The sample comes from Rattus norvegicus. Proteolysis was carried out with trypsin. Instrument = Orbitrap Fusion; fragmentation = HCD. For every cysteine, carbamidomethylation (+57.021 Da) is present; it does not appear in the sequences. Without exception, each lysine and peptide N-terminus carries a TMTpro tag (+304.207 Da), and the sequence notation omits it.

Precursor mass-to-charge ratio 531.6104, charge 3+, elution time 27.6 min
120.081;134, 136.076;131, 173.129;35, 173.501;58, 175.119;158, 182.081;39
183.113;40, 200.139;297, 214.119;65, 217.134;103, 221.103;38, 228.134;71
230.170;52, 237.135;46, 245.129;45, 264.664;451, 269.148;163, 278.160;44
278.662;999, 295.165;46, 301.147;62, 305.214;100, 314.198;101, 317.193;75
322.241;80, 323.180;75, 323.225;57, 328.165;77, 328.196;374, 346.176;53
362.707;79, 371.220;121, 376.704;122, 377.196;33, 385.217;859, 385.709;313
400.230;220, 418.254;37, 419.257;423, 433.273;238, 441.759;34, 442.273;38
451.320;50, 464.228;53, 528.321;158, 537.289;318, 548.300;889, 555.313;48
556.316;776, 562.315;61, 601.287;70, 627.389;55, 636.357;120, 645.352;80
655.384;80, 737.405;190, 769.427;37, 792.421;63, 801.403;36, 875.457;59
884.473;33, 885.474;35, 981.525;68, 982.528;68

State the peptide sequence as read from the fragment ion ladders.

With m/z 531.6104 and charge 3+, the precursor has a neutral mass of 1591.809 Da.

y ladder, read from the C-terminal end, beginning with water plus a proton (19.018):
y1 175.119: +156.101 = R
y3 317.193: +142.074 = tentatively A + A
y4 464.228: +147.035 = M(+15.99)
y5 601.287: +137.059 = H
y7 801.403: +200.116 = a mass that would fit L/I + S, or T + V
From the last y ion to the intact peptide (MH+): 791.41 = unidentified residues

b series, N-terminal residue first, counted from a proton (1.007):
b1 433.273: +432.266 = Q with the terminal +304.21
b2 548.300: +115.027 = D
b3 645.352: +97.052 = P
b4 792.421: +147.069 = F

These steps get as far as QDPF[200.116]HM(ox)[142.074]R, leaving the gaps open.

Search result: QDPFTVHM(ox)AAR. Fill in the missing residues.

TV accounts for the 200.116 gap (calc. 200.116).
AA accounts for the 142.074 gap (calc. 142.074).
The peptide's calculated mass is 1591.810 Da.

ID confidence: confident, 99%
Peak annotations:
imm. F: 120.081
y1: 175.119
y5-CH4SO(2+): 269.148
y5(2+): 301.147
whole tag: 305.214
y3: 317.193
y4-CH4SO: 400.230
b1: 433.273
y4: 464.228
y5-CH4SO: 537.289
b2: 548.300
y5: 601.287
y6-CH4SO: 636.357
b3: 645.352
y7-CH4SO: 737.405
b4: 792.421
y7: 801.403
b5-H2O: 875.457
y8-CH4SO: 884.473
y8-CH4SO M+1: 885.474
y9-CH4SO: 981.525
y9-CH4SO M+1: 982.528